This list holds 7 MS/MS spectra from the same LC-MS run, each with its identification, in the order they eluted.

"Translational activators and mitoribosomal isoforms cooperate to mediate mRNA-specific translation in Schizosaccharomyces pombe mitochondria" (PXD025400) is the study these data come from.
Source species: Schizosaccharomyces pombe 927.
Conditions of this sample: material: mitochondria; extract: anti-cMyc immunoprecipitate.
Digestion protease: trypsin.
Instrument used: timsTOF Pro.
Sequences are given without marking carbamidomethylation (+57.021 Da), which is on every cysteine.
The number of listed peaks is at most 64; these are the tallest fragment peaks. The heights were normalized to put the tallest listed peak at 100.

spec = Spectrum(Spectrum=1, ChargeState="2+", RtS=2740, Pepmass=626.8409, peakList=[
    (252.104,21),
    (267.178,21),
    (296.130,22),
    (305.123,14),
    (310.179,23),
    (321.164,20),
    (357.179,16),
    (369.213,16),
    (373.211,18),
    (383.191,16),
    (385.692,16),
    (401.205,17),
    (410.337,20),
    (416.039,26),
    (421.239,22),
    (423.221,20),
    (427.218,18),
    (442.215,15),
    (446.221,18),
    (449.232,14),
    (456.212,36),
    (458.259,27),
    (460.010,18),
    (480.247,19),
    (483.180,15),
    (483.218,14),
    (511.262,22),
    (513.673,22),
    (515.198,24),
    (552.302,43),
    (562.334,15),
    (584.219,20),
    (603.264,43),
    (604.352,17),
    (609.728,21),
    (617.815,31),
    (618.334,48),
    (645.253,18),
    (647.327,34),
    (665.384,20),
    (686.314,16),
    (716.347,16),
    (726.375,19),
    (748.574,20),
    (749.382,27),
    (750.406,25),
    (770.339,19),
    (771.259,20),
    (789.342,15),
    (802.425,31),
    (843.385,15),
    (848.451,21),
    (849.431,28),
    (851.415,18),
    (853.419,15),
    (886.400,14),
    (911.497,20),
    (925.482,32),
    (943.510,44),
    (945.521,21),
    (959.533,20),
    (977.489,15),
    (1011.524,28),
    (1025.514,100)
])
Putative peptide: KVTGSDLEIYK
Confidence in the match: 90%
Modifications: none
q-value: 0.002
What each peak is: y2+ 310.18; b4-NH3+ 369.21; y4+ 552.30; parent-NH3++ 618.33; y5+ 665.38; y7-H2O+ 849.43; b9+ 943.51; y9+ 1025.51

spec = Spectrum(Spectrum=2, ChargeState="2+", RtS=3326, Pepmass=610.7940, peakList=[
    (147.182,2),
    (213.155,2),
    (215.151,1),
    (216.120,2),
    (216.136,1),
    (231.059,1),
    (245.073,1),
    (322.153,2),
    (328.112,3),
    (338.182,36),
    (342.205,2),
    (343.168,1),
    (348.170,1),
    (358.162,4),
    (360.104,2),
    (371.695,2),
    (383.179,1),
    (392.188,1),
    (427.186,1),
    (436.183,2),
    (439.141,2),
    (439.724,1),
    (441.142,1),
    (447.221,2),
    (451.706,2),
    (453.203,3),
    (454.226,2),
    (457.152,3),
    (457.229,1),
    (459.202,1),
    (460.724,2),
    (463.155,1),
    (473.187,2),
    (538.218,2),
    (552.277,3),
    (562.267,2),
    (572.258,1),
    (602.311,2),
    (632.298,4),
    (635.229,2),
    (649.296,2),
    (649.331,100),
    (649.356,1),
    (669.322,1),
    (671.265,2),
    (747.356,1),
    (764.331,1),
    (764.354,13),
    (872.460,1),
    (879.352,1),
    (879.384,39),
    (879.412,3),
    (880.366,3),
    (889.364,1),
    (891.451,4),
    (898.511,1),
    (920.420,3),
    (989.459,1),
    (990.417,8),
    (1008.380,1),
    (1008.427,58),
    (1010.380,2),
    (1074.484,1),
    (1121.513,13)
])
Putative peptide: VLEDDPVDYR
Confidence in the match: 99%
Modifications: none
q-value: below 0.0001
What each peak is: internal DD 231.06; internal DDP 328.11; y2+ 338.18; b3+ 342.21; internal LED 358.16; internal EDD 360.10; internal DDPV 427.19; y3-NH3+ 436.18; y3+ 453.20; b4+ 457.23; internal LEDD 473.19; y4+ 552.28; b5+ 572.26; y5-NH3+ 632.30; y5+ 649.33; y6+ 764.35; y7+ 879.38; y8-H2O+ 990.42; y8+ 1008.43; y9+ 1121.51

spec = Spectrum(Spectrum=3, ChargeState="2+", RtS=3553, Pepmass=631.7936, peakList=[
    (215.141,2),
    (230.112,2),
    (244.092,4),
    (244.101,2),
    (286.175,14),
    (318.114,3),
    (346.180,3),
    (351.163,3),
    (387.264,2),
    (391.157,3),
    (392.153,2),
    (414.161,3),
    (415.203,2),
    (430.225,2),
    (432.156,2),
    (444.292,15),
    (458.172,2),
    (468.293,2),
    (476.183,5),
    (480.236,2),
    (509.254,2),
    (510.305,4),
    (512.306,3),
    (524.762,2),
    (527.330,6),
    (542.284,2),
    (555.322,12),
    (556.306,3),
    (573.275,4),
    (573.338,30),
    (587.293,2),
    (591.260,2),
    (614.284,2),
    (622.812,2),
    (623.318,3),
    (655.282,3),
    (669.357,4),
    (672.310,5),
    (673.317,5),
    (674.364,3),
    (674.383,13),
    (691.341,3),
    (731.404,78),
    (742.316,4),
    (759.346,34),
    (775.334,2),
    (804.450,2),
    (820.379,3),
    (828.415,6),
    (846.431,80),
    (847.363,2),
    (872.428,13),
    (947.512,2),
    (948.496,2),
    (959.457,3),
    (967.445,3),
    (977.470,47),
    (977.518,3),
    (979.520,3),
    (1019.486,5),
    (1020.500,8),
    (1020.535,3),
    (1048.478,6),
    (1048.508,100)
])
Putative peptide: DQFISYYGNR
Confidence in the match: 90%
Modifications: none
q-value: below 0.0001
What each peak is: b2+ 244.09; y3+ 346.18; b3+ 391.16; y4+ 509.25; b5-H2O+ 573.28; y5-NH3+ 655.28; y5+ 672.31; y6-NH3+ 742.32; y6+ 759.35; y7+ 872.43; y8+ 1019.49

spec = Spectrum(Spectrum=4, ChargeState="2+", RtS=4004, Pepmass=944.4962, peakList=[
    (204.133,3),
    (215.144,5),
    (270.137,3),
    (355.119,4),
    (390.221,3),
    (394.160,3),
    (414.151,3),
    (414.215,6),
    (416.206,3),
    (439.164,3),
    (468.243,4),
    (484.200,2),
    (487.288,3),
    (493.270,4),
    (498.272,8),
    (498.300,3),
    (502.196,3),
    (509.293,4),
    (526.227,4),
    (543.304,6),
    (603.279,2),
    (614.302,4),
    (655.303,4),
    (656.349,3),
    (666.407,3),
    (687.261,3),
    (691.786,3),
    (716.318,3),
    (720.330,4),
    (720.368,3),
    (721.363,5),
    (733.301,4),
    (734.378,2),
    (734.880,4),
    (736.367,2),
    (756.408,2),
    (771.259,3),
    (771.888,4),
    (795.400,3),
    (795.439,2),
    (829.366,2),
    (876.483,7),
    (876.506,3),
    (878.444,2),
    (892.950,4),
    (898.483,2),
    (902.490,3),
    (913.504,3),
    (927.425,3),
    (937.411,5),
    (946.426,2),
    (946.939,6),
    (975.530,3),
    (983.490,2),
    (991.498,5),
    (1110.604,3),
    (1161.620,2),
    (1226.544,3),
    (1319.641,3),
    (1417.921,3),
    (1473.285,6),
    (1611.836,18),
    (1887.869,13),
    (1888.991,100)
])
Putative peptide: YLHAEGLIDGSNITVTGK
Confidence in the match: 90%
Modifications: none
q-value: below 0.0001
What each peak is: y2+ 204.13; b3+ 414.22; y5-H2O+ 487.29; b5+ 614.30; y9+ 876.48; y10+ 991.50; y16+ 1611.84

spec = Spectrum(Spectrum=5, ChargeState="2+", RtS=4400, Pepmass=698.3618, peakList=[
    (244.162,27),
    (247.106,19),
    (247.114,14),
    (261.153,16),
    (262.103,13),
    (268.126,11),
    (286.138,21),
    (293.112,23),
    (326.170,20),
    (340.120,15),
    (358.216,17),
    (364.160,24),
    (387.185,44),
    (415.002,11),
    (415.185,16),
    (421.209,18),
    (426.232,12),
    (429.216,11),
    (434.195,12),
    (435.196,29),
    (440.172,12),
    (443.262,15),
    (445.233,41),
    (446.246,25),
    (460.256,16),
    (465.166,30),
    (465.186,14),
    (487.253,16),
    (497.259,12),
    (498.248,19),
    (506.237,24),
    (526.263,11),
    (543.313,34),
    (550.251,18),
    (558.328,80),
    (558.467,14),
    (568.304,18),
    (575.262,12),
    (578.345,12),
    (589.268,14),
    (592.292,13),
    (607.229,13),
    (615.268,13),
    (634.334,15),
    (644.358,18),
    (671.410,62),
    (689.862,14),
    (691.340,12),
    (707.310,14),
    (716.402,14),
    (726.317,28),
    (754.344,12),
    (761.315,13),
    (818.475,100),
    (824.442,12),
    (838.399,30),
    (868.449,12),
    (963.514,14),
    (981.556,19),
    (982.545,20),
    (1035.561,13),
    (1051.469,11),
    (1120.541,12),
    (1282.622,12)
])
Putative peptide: IGDEYFLISNPK
Confidence in the match: 99%
Modifications: none
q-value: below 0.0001
What each peak is: y2+ 244.16; b3-H2O+ 268.13; b3+ 286.14; a4+ 387.19; b4+ 415.19; y4+ 445.23; y5+ 558.33; y6+ 671.41; parent-NH3++ 689.86; b6-H2O+ 707.31; y7+ 818.48; b7+ 838.40; y8-H2O+ 963.51; y8+ 981.56; y11+ 1282.62

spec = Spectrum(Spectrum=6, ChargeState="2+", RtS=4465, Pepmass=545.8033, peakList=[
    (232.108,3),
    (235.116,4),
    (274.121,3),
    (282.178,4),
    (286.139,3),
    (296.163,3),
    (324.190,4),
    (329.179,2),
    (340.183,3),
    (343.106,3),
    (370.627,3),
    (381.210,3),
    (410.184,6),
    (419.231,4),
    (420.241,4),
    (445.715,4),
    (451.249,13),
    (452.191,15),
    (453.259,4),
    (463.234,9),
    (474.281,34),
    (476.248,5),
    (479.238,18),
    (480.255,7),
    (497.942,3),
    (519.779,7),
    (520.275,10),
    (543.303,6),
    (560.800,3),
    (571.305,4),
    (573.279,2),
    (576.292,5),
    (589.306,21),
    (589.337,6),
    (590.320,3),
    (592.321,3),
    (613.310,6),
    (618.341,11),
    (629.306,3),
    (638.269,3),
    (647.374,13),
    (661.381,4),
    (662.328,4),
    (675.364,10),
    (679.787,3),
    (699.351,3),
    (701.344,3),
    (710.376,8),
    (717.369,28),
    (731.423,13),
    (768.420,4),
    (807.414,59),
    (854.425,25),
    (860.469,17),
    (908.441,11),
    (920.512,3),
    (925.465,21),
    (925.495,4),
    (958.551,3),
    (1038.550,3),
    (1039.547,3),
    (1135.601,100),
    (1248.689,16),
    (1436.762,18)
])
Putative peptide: GLIPPHFPVN
Confidence in the match: 90%
Modifications: none
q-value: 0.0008
What each peak is: y3+ 329.18; y4+ 476.25; y5+ 613.31; y7+ 807.41; y8+ 920.51; b9+ 958.55

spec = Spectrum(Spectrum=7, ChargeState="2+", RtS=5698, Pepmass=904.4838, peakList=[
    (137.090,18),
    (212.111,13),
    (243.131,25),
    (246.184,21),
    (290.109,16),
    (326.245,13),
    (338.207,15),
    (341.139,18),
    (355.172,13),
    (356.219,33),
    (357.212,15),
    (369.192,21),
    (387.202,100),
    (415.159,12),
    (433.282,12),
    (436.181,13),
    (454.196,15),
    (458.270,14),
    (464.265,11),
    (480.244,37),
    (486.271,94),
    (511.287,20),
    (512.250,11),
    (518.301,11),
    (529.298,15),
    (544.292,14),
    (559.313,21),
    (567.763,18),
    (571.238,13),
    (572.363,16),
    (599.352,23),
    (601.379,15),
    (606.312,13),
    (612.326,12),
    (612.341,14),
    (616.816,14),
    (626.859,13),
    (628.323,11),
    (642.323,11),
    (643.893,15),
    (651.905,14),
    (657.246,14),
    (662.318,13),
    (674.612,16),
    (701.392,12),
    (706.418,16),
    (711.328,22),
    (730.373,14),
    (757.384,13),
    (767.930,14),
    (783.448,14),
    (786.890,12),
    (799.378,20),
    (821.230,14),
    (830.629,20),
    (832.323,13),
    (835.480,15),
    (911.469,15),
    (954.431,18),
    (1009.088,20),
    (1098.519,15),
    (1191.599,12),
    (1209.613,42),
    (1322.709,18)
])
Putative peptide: SWLVIGSGSGASIIFADK
Confidence in the match: 90%
Modifications: none
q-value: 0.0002
What each peak is: internal LVI 326.25; internal VIGS 357.21; b3-H2O+ 369.19; b3+ 387.20; y4+ 480.24; b4+ 486.27; b5+ 599.35; y6+ 706.42; y16++ 767.93; y13-H2O+ 1191.60; y13+ 1209.61; y14+ 1322.71